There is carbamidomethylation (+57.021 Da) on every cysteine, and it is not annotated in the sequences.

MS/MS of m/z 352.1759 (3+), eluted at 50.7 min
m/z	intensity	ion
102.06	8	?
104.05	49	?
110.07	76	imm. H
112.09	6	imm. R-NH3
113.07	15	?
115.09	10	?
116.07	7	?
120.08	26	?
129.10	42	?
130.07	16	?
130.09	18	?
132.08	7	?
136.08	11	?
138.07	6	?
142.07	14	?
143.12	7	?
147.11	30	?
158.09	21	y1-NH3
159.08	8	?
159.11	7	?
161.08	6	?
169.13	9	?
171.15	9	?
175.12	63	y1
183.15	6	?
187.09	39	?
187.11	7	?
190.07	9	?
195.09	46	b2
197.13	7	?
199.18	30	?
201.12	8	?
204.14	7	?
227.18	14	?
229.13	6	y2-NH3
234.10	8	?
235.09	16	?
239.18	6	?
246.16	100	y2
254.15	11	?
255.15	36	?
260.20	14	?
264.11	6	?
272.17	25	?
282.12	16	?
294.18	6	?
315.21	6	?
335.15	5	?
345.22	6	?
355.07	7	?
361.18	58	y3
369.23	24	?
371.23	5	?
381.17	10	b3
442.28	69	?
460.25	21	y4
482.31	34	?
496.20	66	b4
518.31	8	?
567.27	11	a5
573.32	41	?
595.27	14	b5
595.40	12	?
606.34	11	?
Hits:
1) HGWDVVDAR, confident
Mass error: +6.3 ppm; Backbone bonds with an ion: 7 of 8; Species: Candida albicans; Measured neutral mass: 1053.506 Da

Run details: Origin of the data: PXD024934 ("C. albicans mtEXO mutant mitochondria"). Organism: Candida albicans. Recorded for this sample: material: isolated mitochondria; extract: FASP trypsin digest. Protease: trypsin. Acquisition details: instrument LTQ Orbitrap Elite, fragmentation HCD.